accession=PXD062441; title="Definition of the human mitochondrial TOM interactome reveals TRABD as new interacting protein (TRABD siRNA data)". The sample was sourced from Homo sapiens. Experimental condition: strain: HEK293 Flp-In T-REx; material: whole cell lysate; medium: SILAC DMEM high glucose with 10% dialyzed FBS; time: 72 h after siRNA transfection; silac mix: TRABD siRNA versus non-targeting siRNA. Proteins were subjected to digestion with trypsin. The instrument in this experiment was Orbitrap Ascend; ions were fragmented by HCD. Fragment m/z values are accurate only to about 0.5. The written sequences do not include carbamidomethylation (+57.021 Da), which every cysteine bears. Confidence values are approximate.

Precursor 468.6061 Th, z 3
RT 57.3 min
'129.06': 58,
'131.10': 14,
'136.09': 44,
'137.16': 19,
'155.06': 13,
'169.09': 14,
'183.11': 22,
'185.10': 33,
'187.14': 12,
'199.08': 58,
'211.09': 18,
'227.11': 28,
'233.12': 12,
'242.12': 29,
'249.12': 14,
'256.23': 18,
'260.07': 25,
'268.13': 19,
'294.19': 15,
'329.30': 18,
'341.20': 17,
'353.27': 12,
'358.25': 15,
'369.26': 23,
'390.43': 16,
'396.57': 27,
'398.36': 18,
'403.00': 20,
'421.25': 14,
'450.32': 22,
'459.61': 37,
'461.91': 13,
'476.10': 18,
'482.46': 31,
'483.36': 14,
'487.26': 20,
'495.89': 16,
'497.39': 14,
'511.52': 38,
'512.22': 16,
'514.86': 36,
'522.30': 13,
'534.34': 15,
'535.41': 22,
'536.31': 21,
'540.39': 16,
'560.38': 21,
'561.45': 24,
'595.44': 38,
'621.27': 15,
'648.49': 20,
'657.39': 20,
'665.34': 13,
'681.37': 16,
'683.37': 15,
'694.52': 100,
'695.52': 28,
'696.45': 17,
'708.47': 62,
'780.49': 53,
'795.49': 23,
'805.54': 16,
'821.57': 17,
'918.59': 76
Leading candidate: LLMQPLSSIHVR[Label:13C(6)15N(4)] - 99%
Formula: C56[13C]6H108N14[15N]4O16S
Monoisotopic mass: 1402.7994 Da
Explained intensity: 23%
Cleavages seen: 9 of 11
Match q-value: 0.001
Organism: Homo sapiens
Observed mass: 1402.796 Da
Fragment matches: y1 = 185.10 | y3 = 421.25 | y4 = 534.34 | y5 = 621.27 | y6 = 708.47 | y7 = 821.57 | y8 = 918.59 | y8^2 = 459.61 | b2 = 227.11 | b3 = 358.25 | a2 = 199.08